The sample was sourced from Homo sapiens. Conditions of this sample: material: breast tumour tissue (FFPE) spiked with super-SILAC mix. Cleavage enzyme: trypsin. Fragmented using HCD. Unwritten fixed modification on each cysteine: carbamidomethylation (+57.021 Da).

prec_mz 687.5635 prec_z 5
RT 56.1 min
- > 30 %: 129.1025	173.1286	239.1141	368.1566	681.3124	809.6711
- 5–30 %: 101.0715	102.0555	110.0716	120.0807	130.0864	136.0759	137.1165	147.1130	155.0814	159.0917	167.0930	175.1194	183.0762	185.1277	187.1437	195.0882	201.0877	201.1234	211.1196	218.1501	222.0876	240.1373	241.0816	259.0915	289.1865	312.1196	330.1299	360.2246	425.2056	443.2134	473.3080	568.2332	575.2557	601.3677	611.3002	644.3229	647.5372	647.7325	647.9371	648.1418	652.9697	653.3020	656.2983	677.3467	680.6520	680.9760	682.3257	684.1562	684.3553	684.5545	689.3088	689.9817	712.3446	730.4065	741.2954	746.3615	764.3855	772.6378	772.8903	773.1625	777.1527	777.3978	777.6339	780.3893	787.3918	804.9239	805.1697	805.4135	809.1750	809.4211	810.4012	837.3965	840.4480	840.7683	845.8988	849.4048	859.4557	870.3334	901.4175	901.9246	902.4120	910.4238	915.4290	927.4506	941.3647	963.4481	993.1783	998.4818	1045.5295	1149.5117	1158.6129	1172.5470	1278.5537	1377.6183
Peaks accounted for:
101.0715  imm Q
102.0555  imm E
110.0716  imm H
129.1025  y1-H2O
130.0864  y1-NH3
147.1130  y1
159.0917  imm W
173.1286  a2
201.1234  b2
218.1501  y2
289.1865  y3
312.1196  int(EEA-H2O)
330.1299  int(EEA)
360.2246  y4
473.3080  y5
601.3677  y6
647.5372  y27^5
647.7325  y27^5 iso1
647.9371  y27^5 iso2
648.1418  y27^5 iso3
684.1562  prec-NH3^5
684.3553  prec-NH3^5 iso1
684.5545  prec-NH3^5 iso2
730.4065  y7
787.3918  b7
840.4480  y14++
859.4557  y8
1045.5295  y9
1158.6129  y10
Top candidate: TVKEEAEKPEREAKEQHQKLWEEQLAAAK (confidence 90%)
Modifications: none
Elemental formula: C149H241N43O50
Theoretical neutral mass: 3432.7637 Da
Matched intensity: 38%
Source protein: Glucosidase 2 subunit beta (PRKCSH, P14314)
Species: Homo sapiens
Residues whose order the peaks leave open: T1-V2, K3-E7, K8-E15, Q16-K19